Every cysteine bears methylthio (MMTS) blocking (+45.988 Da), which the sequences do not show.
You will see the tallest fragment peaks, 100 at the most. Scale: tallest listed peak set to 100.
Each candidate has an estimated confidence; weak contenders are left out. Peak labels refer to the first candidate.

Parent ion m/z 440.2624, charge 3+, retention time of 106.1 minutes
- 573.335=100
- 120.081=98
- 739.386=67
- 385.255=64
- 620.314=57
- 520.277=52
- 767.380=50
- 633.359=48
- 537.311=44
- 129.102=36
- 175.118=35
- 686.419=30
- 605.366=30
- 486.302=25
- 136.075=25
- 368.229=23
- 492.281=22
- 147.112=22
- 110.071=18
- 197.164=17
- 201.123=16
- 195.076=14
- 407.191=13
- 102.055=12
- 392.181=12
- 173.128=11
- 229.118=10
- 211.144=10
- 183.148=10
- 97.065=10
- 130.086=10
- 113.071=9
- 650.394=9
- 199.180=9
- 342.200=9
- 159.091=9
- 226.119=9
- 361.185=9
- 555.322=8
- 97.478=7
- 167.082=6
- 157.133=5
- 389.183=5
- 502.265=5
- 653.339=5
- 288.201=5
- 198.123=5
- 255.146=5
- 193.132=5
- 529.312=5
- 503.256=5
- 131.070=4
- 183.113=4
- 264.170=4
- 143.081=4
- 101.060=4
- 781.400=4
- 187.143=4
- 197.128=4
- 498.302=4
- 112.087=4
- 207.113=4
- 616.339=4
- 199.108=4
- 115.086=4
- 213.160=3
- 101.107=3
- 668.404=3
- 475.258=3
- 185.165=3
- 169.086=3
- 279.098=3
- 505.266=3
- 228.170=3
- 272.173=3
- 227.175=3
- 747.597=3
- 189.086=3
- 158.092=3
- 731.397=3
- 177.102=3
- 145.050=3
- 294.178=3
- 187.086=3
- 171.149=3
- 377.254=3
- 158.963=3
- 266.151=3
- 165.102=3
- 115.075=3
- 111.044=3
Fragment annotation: {"y5+": 573.335, "y3+": 385.255, "b4+": 520.277, "b5+": 633.359, "y1+": 175.118, "y6+": 686.419, "a5+": 605.366, "y4+": 486.302, "imm(Y)": 136.075, "y3-NH3+": 368.229, "a4+": 492.281, "b3+": 407.191, "int YDI": 392.181, "int DII": 342.200, "y5-H2O+": 555.322, "b3-H2O+": 389.183, "b4-H2O+": 502.265, "y2+": 288.201, "y3++": 193.132, "a2+": 264.170, "imm(R-NH3)": 112.087, "b5-NH3+": 616.339, "a1+": 101.107, "y6-H2O+": 668.404, "int YDII": 505.266, "y1-NH3+": 158.092}
Rank 1: KYDIIISTPLR, 99%
Mods: none
Molecular formula: C61H103N15O17
Theoretical neutral mass: 1317.7656 Da
Mass error: -0.2 ppm
Explained intensity: 43%
Species: Saccharomyces cerevisiae
Measured neutral mass: 1317.765 Da
Order taken from the database: K1-D3

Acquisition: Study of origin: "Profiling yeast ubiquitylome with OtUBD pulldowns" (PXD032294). The biological source of the sample is Saccharomyces cerevisiae. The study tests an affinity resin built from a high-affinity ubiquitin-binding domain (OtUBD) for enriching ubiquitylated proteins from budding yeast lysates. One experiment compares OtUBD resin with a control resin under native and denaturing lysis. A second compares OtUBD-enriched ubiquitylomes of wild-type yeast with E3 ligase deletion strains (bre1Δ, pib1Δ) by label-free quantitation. The digest was prepared with trypsin. Instrument: Q Exactive.